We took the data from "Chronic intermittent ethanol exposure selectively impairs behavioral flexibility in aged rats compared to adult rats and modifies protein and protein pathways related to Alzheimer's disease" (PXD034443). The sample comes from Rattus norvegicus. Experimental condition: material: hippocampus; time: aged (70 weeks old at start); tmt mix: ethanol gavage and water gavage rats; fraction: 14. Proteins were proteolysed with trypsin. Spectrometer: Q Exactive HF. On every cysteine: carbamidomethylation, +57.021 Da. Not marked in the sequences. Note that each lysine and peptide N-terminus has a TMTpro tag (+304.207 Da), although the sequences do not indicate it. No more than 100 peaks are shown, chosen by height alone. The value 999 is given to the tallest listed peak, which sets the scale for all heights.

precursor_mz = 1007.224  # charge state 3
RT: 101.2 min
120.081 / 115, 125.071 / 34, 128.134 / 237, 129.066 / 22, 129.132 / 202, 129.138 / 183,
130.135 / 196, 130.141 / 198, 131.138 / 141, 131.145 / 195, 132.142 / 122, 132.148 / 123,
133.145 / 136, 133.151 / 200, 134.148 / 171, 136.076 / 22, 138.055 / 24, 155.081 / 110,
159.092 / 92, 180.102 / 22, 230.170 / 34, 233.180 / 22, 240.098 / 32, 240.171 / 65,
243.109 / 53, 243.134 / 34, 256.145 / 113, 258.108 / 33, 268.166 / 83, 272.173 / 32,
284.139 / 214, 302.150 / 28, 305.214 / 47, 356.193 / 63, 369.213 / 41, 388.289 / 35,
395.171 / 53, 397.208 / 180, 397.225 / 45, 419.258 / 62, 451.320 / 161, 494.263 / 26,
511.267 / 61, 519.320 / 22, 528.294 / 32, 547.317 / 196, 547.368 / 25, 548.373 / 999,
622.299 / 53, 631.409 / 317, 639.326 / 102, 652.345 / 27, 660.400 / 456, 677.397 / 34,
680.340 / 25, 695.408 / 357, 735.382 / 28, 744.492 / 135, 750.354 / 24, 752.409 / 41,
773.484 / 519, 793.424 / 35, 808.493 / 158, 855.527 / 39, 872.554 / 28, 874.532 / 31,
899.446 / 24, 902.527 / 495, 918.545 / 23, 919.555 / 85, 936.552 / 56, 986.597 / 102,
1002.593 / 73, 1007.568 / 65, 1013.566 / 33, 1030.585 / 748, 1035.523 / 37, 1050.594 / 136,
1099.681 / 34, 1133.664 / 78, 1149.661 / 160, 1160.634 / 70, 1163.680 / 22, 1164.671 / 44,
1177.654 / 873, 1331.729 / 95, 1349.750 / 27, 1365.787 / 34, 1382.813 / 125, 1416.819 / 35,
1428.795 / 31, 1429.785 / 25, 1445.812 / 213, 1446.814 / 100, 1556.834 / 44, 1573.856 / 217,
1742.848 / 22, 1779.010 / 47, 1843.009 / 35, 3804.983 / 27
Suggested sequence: NQLLEQFPGIEPWLNQIM[Oxidation]PK
How sure: very high, 99%
PTMs: oxidation on M18; Calculated monoisotopic mass: 3018.6498 Da; Intensity explained: 87%; Backbone bonds with an ion: 17 of 19; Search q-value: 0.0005; From protein: Malignant T-cell-amplified sequence 1 (Mcts1, Q4G009); Neutral mass: 3018.650 Da; Order not fixed by the main ion series: P8-G9, I10-E11
Identified fragments: y1 at 451.320, y2 at 548.373, y3 at 695.408, y4 at 808.493, y5 at 936.552, y6 at 1050.594, y7 at 1163.680, y8 at 1349.750, y13 at 1843.009, b1 at 419.258, b2 at 547.317, b3 at 660.400, b4 at 773.484, b5 at 902.527, b6 at 1030.585, b7 at 1177.654, b9 at 1331.729, b11 at 1573.856, y3-CH4SO at 631.409, y3-H2O at 677.397, y4-CH4SO at 744.492, y5-CH4SO at 872.554, y6-CH4SO at 986.597, y7-CH4SO at 1099.681, y9-CH4SO at 1382.813, y13-CH4SO at 1779.010, b6-NH3 at 1013.566, b7-NH3 at 1160.634, b11-NH3 at 1556.834, a2 at 519.320, a5 at 874.532, a6 at 1002.593, a7 at 1149.661, internal PG at 155.081, internal EQ-H2O at 240.098, internal NQ at 243.109, internal LE at 243.134, internal PW-CO at 256.145, internal EQ at 258.108, internal PGI at 268.166, internal PW at 284.139, internal FPG at 302.150, internal LNQ at 356.193, internal PGIE at 397.208, internal PWL at 397.225, internal PGIEP at 494.263, internal PWLN at 511.267, internal PWLNQ at 639.326, internal PGIEPW at 680.340, internal PWLNQI at 752.409, imm. F at 120.081, imm. W at 159.092, whole tag at 305.214, reporter at 128.134, reporter at 129.132, reporter at 129.138, reporter at 130.135, reporter at 130.141, reporter at 131.138, reporter at 131.145, reporter at 132.142, reporter at 132.148, reporter at 133.145, reporter at 133.151, reporter at 134.148